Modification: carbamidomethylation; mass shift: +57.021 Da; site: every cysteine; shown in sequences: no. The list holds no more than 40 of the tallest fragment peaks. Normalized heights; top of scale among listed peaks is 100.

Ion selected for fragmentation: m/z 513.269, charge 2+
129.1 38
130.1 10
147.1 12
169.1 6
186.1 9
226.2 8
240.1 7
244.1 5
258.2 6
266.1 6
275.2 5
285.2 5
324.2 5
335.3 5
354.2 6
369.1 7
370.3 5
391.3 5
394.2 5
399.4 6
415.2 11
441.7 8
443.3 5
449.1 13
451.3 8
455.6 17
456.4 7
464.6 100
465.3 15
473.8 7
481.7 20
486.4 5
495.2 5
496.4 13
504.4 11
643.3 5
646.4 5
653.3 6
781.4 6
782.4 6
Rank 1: KEVES[Phospho]ILK
Probability: 70%
Other candidates: KDLES[Phospho]IIK (confidence 10%)
More than one sequence is compatible with the scan.
Peak labels for the leading candidate: 129.1 = y1-H2O, 147.1 = y1, 240.1 = b2-H2O, 258.2 = b2, 391.3 = b7-H3PO4++, 449.1 = y7++, 464.6 = prec-H3PO4++, 486.4 = b4, 504.4 = prec-H2O++, 653.3 = b5, 781.4 = b7-H3PO4

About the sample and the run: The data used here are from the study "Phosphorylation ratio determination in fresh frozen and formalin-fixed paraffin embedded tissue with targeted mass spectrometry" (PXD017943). The origin of the sample is Homo sapiens. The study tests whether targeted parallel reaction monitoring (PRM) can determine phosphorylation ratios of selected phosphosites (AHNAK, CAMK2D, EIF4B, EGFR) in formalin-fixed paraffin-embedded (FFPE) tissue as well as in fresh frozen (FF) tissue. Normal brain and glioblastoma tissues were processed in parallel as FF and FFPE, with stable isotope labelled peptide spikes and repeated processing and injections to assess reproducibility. Conditions of this sample: material: fresh frozen brain tissue; clinical group: normal brain. Acquired on Orbitrap Fusion Lumos. Fragment m/z values are accurate only to about 0.5.